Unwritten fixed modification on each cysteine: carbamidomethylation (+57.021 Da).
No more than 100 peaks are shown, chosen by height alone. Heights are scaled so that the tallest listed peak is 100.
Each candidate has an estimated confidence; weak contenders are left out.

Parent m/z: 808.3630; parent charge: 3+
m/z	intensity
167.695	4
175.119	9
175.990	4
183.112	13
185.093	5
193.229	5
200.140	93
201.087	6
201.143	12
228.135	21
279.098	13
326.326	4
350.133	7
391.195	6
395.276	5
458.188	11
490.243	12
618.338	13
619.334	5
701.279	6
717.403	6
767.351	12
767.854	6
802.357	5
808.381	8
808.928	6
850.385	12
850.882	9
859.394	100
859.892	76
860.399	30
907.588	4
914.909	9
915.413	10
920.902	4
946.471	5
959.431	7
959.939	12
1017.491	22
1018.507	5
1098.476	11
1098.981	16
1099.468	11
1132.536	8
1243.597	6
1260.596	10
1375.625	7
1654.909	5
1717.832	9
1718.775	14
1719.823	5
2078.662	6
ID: NIYDAEPSGTDQDANDVKWER - secure, 99%
PTMs: none | Formula: C102H151N29O40 | Mass error: -0.1 ppm | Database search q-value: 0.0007 | From protein: Alpha-2-macroglobulin receptor-associated protein (RvY_08827-1, A0A1D1VBV2) | Residues: 196-216 | Measured neutral mass: 2422.067 Da
Interpreted peaks: 175.119 (y1), 490.243 (y3), 618.338 (y4), 717.403 (y5), 946.471 (y7), 1132.536 (y9), 1260.596 (y10), 1375.625 (y11), 767.351 (y13^2), 859.394 (y15^2), 959.431 (y17^2), 1098.476 (y19^2), 228.135 (b2), 391.195 (b3), 850.385 (y15-18^2), 914.909 (y16-18^2), 200.140 (a2), 802.357 (precursor-18^3), 185.093 (internal PS), 201.087 (internal AE), 279.098 (internal YD), 350.133 (internal YDA), 458.188 (internal PSGTD), 201.143 (a2 isotope), 767.854 (y13^2 isotope), 850.882 (y15-18^2 isotope), 859.892 (y15^2 isotope), 860.399 (y15^2 2nd isotope), 915.413 (y16-18^2 isotope), 959.939 (y17^2 isotope), 1098.981 (y19^2 isotope)

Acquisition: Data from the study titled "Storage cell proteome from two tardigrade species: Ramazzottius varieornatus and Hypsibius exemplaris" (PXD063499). The study covers Ramazzottius varieornatus and Hypsibius exemplaris. Sample conditions: material: storage cells; treatment: starved 48 h. Proteins were subjected to digestion with trypsin. MS/MS on Orbitrap Exploris 480, fragmentation by HCD.